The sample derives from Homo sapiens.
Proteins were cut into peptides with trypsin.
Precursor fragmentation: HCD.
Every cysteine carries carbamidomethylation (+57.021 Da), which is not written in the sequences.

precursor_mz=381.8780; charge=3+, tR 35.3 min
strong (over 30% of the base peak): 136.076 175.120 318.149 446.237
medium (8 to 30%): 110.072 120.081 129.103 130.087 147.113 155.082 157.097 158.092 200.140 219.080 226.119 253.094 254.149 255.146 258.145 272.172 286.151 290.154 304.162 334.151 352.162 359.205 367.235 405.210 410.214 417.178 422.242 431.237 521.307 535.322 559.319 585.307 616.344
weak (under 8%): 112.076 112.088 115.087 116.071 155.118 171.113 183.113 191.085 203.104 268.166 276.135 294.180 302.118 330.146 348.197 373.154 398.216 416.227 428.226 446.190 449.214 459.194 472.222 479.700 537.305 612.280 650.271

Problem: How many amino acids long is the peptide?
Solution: Number of residues: 11.

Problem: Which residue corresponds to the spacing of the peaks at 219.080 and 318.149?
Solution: The gap amounts to 99.069; the matching residue is valine (V) at residue mass 99.068.

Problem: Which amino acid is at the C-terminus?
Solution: Arginine, written R.

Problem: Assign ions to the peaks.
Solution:
mz,ion
175.120,y1+
272.172,y2+
359.205,y3+
446.237,y4+
559.319,y5+
616.344,y6+
219.080,b2+
318.149,b3+
431.237,b4+
585.307,b6+
158.092,y1-NH3+
255.146,y2-NH3+
428.226,y4-H2O+
348.197,y7-H2O++
155.082,b2-CH4SO+
254.149,b3-CH4SO+
367.235,b4-CH4SO+
521.307,b6-CH4SO+
191.085,a2+
290.154,a3+
171.113,internal-AV
258.145,internal-GLS
268.166,internal-LPG
112.088,imm R-NH3

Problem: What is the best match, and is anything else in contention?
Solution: M[Oxidation]AVLPGLSSPR
Posterior probability: 99%
Likely interfering peptide: HDVPYLFQK (3+), giving y1+ 147.113, b2+ 253.094, b3+ 352.162, y3+ 422.242, b4+ 449.214, y4+ 535.322, b5+ 612.280